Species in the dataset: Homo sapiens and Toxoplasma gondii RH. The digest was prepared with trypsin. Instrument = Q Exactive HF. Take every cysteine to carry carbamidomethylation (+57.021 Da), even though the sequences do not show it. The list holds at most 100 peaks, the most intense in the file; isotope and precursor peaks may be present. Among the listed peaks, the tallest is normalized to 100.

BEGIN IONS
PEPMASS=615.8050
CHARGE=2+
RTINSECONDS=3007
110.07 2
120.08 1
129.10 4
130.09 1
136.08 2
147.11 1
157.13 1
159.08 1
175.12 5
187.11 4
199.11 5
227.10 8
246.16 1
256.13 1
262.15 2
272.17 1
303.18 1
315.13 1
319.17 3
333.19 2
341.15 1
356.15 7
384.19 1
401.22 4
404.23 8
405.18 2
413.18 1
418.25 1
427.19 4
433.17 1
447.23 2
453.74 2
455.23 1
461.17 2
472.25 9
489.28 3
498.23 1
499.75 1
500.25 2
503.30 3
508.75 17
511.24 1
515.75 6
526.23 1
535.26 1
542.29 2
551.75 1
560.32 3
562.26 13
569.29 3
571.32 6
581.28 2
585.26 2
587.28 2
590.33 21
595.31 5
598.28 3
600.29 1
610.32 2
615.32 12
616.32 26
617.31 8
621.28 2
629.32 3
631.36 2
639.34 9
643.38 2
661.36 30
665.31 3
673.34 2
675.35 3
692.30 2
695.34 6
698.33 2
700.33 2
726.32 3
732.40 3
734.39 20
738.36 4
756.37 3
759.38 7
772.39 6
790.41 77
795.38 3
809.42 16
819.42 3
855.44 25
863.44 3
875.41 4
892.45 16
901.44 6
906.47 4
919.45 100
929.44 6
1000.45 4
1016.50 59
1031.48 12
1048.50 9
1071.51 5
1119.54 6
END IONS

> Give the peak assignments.
y1 +R = 175.12, y2 +S = 262.15, y3 +A = 333.19, y4 +A = 404.23, y5 +V = 503.30, y6 +S = 590.33, y7 +A = 661.36, y8 +E = 790.41, y9 +E = 919.45, y10 +P = 1016.50, y10++ = 508.75, y8-H2O = 772.39, y9-H2O = 901.44, y10-H2O++ = 499.75, y10-NH3++ = 500.25, a2 = 187.11, int. AS = 159.08, int. PE-CO = 199.11, int. PE = 227.10, int. PEE = 356.15

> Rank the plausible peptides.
{"DVPEEASVAASR": "99%"}